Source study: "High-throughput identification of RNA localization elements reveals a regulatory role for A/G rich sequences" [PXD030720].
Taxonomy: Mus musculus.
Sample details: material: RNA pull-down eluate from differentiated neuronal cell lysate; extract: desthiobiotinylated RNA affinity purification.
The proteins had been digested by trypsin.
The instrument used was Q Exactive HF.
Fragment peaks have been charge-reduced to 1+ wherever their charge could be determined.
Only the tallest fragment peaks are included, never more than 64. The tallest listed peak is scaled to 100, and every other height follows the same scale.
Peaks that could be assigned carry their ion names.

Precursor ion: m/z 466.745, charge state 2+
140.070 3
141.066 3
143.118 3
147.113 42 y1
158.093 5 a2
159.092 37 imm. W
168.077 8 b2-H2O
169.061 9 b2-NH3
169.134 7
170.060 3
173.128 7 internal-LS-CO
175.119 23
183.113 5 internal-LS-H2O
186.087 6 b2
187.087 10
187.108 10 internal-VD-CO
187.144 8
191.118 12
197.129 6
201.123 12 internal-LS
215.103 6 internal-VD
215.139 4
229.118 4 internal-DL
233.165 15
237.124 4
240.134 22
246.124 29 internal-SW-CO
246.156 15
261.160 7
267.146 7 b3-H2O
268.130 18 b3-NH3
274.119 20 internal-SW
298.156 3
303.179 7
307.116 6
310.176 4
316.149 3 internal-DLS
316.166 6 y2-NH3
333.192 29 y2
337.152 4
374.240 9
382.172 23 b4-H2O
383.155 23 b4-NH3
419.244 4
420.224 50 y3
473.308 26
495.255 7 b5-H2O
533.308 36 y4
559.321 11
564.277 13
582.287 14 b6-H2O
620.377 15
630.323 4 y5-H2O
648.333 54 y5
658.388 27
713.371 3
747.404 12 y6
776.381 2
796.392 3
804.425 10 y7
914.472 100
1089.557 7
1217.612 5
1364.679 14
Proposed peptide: QGVDLSWK [confident, 99%]
Monoisotopic mass: 931.4763 Da; Bonds covered: 7 of 7; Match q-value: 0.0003; From protein: GPI inositol-deacylase (Pgap1, Q3UUQ7); Protein's organism: Mus musculus; Measured neutral mass: 931.475 Da